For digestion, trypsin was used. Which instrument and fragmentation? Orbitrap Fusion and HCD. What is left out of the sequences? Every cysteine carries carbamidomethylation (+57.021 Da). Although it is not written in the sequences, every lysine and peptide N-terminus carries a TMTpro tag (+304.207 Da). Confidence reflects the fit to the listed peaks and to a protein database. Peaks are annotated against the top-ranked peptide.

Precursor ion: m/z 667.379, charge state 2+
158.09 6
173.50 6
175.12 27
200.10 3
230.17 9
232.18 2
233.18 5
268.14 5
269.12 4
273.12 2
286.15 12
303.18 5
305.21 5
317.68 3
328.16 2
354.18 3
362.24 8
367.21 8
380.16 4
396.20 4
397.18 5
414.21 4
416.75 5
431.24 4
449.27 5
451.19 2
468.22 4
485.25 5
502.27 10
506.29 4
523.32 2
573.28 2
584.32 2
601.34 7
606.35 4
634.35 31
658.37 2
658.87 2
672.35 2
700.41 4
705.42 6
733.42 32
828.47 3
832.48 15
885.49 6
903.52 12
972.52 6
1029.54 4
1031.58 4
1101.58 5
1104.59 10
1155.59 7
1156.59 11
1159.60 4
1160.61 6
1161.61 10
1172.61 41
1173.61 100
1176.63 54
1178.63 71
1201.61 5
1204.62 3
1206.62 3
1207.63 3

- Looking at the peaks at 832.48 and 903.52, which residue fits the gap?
  Difference 71.04, in line with alanine (A) (residue mass 71.04).

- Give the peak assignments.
  y1-17 at 158.09 | y1 at 175.12 | internal SGQ at 273.12 | y2-17 at 286.15 | y2 at 303.18 | intact tag at 305.21 | internal AQQ at 328.16 | b1 at 362.24 | y3-17 at 414.21 | y3 at 431.24 | b2 at 449.27 | y4-17 at 485.25 | y4 at 502.27 | b3 at 506.29 | y5-17 at 584.32 | y5 at 601.34 | a4 at 606.35 | b4 at 634.35 | precursor-18^2 at 658.37 | precursor-17^2 at 658.87 | y6 at 700.41 | a5 at 705.42 | b5 at 733.42 | y7 at 828.47 | b6 at 832.48 | y8 at 885.49 | b7 at 903.52 | y9 at 972.52 | b8 at 1031.58

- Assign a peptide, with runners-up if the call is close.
  - GSGQVVAQQR (confident, 99%)

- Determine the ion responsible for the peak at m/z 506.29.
  m/z 506.29 represents b3, namely the first 3 residues (GSG), charge 1+.

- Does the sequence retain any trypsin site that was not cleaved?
  Count: 0.

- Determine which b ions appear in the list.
  b1, b2, b3, b4, b5, b6, b7 and b8.

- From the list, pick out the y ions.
  y1, y2, y3, y4, y5, y6, y7, y8 and y9.